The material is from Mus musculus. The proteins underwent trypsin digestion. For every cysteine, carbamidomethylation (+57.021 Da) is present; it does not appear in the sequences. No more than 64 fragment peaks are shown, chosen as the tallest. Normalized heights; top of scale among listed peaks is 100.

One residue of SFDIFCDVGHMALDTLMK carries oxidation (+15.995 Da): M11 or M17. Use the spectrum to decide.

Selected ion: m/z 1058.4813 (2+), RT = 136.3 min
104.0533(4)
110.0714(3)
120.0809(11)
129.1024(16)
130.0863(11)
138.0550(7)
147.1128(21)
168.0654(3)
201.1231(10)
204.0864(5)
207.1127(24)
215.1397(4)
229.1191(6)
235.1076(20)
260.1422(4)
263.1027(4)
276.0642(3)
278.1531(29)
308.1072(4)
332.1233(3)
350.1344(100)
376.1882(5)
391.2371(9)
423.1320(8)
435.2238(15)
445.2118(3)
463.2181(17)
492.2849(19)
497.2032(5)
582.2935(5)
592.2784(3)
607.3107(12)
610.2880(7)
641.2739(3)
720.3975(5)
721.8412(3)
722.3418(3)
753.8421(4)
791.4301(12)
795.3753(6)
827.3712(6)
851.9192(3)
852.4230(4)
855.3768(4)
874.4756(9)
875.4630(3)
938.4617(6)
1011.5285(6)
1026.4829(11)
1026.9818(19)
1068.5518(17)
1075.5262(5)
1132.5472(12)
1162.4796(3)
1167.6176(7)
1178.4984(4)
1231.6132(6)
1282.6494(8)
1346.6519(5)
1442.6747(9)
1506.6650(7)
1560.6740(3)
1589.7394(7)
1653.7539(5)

The site is M11, that is, SFDIFCDVGHM(ox)ALDTLMK. There is a fit between y(2) at 278.1531, y(4) at 492.2849 and y(7) at 791.4301 and M11, and none between y(2) at 278.1531, y(4) at 492.2849 and y(7) at 791.4301 and M17.

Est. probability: 99%
What each peak is:
  147.1128 y(1)
  278.1531 y(2)
  391.2371 y(3)
  492.2849 y(4)
  607.3107 y(5)
  720.3975 y(6)
  791.4301 y(7)
  938.4617 y(8)
  1075.5262 y(9)
  1132.5472 y(10)
  1231.6132 y(11)
  1346.6519 y(12)
  1506.6650 y(13)
  753.8421 y(13) 2+
  1653.7539 y(14)
  827.3712 y(14) 2+
  235.1076 b(2)
  350.1344 b(3)
  463.2181 b(4)
  610.2880 b(5)
  1178.4984 b(10)
  129.1024 y(1)-H2O
  130.0863 y(1)-NH3
  260.1422 y(2)-H2O
  874.4756 y(8)-CH4SO
  1011.5285 y(9)-CH4SO
  1068.5518 y(10)-CH4SO
  1167.6176 y(11)-CH4SO
  1282.6494 y(12)-CH4SO
  1442.6747 y(13)-CH4SO
  721.8412 y(13)-CH4SO 2+
  1589.7394 y(14)-CH4SO
  795.3753 y(14)-CH4SO 2+
  332.1233 b(3)-H2O
  445.2118 b(4)-H2O
  592.2784 b(5)-H2O
  1560.6740 b(14)-CH4SO
  207.1127 a(2)
  435.2238 a(4)
  582.2935 a(5)
  1026.4829 prec-CH4SO 2+
  201.1231 internal DI-CO
  215.1397 internal TL
  229.1191 internal DI
  263.1027 internal FD
  276.0642 internal CD
  308.1072 internal FC
  376.1882 internal FDI
  423.1320 internal FCD
  104.0533 immonium M
  110.0714 immonium H
  120.0809 immonium F
  722.3418 y(13)-CH4SO 2+ M+1
  1026.9818 prec-CH4SO 2+ M+1